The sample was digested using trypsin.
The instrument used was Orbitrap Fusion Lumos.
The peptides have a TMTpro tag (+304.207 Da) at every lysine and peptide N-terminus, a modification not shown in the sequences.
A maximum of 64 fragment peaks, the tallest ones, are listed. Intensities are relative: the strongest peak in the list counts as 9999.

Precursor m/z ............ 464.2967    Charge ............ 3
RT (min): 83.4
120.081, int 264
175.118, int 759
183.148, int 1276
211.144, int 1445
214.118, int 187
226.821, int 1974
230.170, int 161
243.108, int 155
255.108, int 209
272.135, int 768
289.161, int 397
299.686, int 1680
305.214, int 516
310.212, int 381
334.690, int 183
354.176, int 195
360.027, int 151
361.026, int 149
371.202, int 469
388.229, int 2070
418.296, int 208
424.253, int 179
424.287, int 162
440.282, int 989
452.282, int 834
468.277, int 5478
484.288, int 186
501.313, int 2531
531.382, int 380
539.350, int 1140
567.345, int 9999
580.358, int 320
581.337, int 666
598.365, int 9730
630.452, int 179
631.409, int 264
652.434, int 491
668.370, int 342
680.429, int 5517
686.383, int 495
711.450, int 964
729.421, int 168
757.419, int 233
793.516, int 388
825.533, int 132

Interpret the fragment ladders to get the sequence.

Given a precursor m/z of 464.2967 and a charge of 3+, the neutral mass equals 1389.868 Da.

y ladder, read from the C-terminal end, beginning with water plus a proton (19.018):
y1 175.118: +156.100 = R
y2 289.161: +114.043 = N
y3 388.229: +99.068 = V
y4 501.313: +113.084 = L/I
y5 598.365: +97.052 = P
y6 711.450: +113.085 = L/I
Whole peptide (MH+) minus the last y ion: 679.43 = an unread stretch

Take a proton (1.007) as the start and read the b series from the N-terminus:
b1 468.277: +467.270 = Y with the terminal +304.21
b2 567.345: +99.068 = V
b3 680.429: +113.084 = L/I
b4 793.516: +113.087 = L/I

The peptide YVILPLVNR is the match, with a theoretical mass of 1389.867 Da. The ladders do not distinguish L from I.

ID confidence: 0.99
Fragment ions: y1 (175.118); y2 (289.161); y3 (388.229); y4 (501.313); y5 (598.365); y5++ (299.686); y6 (711.450); b1 (468.277); b2 (567.345); b3 (680.429); b4 (793.516); y2-NH3 (272.135); y3-NH3 (371.202); y4-NH3 (484.288); y5-NH3 (581.337); a1 (440.282); a2 (539.350); a3 (652.434); int. LP-CO (183.148); int. LP (211.144); int. VN (214.118); int. PLV (310.212); int. PLVN (424.253); intact tag (305.214)